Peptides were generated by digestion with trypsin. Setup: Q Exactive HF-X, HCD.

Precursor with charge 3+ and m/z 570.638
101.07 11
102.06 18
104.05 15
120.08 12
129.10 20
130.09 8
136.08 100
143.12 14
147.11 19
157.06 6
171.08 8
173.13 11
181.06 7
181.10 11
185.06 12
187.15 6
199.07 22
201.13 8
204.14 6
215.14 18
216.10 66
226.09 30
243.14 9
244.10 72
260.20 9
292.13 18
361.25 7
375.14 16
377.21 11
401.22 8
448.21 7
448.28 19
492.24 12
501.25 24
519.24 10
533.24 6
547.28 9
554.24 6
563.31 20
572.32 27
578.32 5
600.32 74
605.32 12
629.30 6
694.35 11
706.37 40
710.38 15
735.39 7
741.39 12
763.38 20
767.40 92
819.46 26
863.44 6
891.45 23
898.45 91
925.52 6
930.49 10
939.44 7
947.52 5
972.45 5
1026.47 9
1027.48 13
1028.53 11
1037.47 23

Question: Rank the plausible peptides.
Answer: RASEGVYQITLDTEK
Confidence in the match: 0.99
Other candidates: none close

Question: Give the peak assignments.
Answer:
136.08: imm. Y
600.32: b6+
706.37: y6+
572.32: a6+
819.46: y7+
501.25: b5+
891.45: b8+
763.38: b7+
129.10: y1-H2O+
147.11: y1+
102.06: imm. E
492.24: y4+
605.32: y5+
101.07: imm. Q
377.21: y3+
930.49: y8-NH3+
547.28: y9-NH3++
130.09: y1-NH3+
735.39: a7+
863.44: a8+
947.52: y8+
Further peaks fit a co-eluting peptide: NEMGFDSTLK [z=2] - b2+ 244.10, y2+ 260.20, y3+ 361.25, b3+ 375.14, y4+ 448.28, y5+ 563.31, y6+ 710.38, y7+ 767.40, y8+ 898.45